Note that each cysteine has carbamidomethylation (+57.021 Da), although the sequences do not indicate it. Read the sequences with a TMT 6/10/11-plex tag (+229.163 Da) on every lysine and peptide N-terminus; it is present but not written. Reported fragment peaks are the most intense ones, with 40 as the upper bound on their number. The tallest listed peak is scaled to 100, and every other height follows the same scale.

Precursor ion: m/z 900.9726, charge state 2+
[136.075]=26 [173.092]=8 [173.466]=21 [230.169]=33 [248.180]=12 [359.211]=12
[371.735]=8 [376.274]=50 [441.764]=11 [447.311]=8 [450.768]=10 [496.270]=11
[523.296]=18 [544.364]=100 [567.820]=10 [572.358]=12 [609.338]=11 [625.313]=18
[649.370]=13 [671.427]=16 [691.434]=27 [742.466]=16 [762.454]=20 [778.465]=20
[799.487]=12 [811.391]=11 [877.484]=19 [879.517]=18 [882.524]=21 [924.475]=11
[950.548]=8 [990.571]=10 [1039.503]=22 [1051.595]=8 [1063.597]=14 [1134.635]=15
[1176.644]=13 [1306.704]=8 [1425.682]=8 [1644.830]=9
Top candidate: EHEWIDISADK, fairly high
Modifications: only the fixed ones
Molecular formula: C75[13C]8H127N17[15N]2O25
Precursor mass error: -8.5 ppm
Backbone bonds with an ion: 8 of 10
Protein: Glycine cleavage system H protein (CTHT_0027810, G0S787)
Precursor neutral mass: 1799.931 Da
Order taken from the database: S8-D10
Identified fragments:
* 230.169 = whole tag
* 359.211 = b1
* 376.274 = y1
* 496.270 = b2
* 625.313 = b3
* 649.370 = y4
* 762.454 = y5
* 811.391 = b4
* 877.484 = y6
* 924.475 = b5
* 990.571 = y7
* 1039.503 = b6
* 1176.644 = y8
* 1425.682 = b10

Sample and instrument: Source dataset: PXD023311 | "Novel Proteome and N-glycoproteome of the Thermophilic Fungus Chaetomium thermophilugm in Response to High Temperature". Taxonomy: Thermochaetoides thermophila. Recorded for this sample: strain: CGMCC 3.17990; material: mycelium; medium: CCM medium; time: 3 days growth; temperature: 30, 50 and 55 °C mixed in one TMT set; fraction: 6. The proteins underwent trypsin digestion. Tandem mass spectra were obtained on Q Exactive Plus by means of HCD fragmentation.